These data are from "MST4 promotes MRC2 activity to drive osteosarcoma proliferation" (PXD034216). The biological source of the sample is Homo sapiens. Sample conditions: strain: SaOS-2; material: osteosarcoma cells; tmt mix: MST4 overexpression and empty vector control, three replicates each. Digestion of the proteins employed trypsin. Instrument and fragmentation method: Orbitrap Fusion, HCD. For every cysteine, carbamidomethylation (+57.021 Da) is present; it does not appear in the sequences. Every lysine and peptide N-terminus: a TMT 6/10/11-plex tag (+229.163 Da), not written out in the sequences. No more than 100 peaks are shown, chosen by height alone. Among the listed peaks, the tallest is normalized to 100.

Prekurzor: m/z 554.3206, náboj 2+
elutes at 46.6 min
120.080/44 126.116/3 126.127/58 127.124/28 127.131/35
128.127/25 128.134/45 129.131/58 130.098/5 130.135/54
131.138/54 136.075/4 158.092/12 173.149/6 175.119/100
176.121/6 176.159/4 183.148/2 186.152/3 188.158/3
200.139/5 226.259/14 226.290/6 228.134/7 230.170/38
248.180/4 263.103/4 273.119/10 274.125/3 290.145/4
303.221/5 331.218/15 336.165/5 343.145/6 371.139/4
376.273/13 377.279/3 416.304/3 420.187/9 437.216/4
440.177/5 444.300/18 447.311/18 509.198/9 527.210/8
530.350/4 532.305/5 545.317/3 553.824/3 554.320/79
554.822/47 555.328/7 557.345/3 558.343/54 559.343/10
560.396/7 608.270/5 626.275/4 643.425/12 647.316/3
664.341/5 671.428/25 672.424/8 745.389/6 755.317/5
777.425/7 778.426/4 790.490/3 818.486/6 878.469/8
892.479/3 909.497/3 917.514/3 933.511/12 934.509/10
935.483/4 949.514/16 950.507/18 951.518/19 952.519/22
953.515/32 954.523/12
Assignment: TLNIFDR, 99%
Mods: only the fixed ones; Formula: C47[13C]4H83N12[15N]O14; Calculated monoisotopic mass: 1106.6287 Da; Error: -1.9 ppm; Share of listed intensity explained: 74%; Backbone bonds with an ion: 6 of 6; Observed mass: 1106.627 Da; Stretches of unproven order: none
Fragment ions:
175.119,y1+
554.320,parent++
126.127,reporter
129.131,reporter
558.343,b3+
131.138,reporter
130.135,reporter
554.822,parent++ M+1
128.134,reporter
120.080,immonium F
230.170,tag ion
127.131,reporter
127.124,reporter
128.127,reporter
671.428,b4+
444.300,b2+
331.218,b1+
158.092,y1-NH3+
933.511,b6+
559.343,b3+ M+1
934.509,b6+ M+1
273.119,y2-NH3+
420.187,y3-NH3+
228.134,LN internal
555.328,parent++ M+2
777.425,y6+
818.486,b5+
176.121,y1+ M+1
303.221,a1+
200.139,LN-CO internal
664.341,y5+
530.350,a3+
290.145,y2+
778.426,y6+ M+1
263.103,FD internal
437.216,y3+
545.317,parent-H2O++
647.316,y5-NH3+
126.116,reporter
416.304,a2+